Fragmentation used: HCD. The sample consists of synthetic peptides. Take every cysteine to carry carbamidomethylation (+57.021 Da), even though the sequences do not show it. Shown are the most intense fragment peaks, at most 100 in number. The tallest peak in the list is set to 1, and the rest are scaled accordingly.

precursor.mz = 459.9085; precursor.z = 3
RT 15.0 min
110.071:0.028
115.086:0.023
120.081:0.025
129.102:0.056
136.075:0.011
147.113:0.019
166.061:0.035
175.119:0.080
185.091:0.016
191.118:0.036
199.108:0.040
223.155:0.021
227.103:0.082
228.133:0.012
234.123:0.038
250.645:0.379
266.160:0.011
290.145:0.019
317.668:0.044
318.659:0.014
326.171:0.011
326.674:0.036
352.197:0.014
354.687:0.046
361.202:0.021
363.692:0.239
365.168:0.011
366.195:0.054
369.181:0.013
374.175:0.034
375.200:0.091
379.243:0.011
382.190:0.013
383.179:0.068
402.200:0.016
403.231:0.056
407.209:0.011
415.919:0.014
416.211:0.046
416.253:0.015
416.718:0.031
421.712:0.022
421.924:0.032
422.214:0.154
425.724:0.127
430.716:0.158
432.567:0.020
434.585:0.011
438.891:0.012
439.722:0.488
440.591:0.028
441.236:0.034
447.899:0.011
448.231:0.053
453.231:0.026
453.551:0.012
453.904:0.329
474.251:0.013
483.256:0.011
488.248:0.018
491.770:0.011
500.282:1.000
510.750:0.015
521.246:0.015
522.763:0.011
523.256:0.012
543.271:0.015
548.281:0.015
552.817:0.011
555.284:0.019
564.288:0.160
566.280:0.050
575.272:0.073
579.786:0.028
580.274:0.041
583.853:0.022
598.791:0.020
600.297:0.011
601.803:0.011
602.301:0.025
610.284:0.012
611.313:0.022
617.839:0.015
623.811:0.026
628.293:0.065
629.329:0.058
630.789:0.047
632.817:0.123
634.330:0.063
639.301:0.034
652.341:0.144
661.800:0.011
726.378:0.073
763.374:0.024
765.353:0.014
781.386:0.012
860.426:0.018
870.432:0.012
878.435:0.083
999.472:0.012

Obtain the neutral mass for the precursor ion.
The calculation (m/z − 1.00728) × 3 returns 1376.704 Da.

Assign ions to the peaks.
mz,ion
500.28,y4
439.72,b8++
250.65,y4++
453.90,precursor-H2O+++
363.69,y6++
564.29,y10++
430.72,b8-H2O++
422.21,y11+++
652.34,b6
632.82,y11++
375.20,b7++
878.44,b8
227.10,internal PE
175.12,y1
726.38,y6
634.33,b6-H2O
629.33,y5
403.23,y3
366.20,b7-H2O++
354.69,y6-H2O++
317.67,b6-H2O++
199.11,internal PE-CO
326.67,b6++
110.07,H immonium
623.81,y11-H2O++
602.30,b11++
611.31,y5-H2O
223.16,a2
555.28,y10-H2O++
290.15,y2
488.25,b9++
860.43,b8-H2O
402.20,internal KEGS
185.09,internal SP
548.28,b5-NH3
870.43,y8
999.47,y9
483.26,y4-NH3
326.17,internal PLD
266.16,internal HK
379.24,b3
407.21,y7++

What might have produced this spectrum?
{"LHKEGSPEPLDR": 0.99}